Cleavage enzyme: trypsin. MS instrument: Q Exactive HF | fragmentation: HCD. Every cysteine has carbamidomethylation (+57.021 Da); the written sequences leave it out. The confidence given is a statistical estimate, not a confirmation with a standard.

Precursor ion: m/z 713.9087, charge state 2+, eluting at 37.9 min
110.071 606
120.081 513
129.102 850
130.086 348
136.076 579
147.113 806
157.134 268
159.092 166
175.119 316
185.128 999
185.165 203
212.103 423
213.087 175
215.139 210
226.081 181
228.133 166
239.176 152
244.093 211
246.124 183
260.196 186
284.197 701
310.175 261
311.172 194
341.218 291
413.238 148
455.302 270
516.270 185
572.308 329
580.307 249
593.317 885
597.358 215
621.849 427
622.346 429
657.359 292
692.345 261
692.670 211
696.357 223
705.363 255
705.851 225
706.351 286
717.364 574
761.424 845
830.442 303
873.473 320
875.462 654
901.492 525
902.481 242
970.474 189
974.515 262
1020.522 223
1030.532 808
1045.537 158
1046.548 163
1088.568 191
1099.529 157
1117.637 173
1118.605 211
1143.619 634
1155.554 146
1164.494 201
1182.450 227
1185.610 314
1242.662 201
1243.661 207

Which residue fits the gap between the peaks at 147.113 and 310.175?
The residue mass of tyrosine (Y) is 163.063, which matches the gap of 163.062.

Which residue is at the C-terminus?
K (lysine).

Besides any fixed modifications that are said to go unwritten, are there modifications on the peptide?
No, there is none to report.

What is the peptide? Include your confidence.
1. IAVIEALHQAAYK	99%

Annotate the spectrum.
110.071 immonium H; 129.102 y1-H2O; 130.086 y1-NH3; 136.076 immonium Y; 147.113 y1; 157.134 a2; 185.128 b2; 284.197 b3; 310.175 y2; 413.238 internal-AVIE; 572.308 y10++; 580.307 y5; 597.358 b6; 621.849 y11++; 622.346 y11++ iso1; 657.359 y12++; 717.364 y6; 830.442 y7; 901.492 y8; 1030.532 y9; 1117.637 b11; 1143.619 y10; 1242.662 y11; 1243.661 y11 iso1

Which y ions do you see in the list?
y1, y2, y5, y6, y7, y8, y9, y10, y11 and y12.

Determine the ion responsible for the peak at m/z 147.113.
Peak m/z 147.113 -> y1: the last residue (K), charge 1+.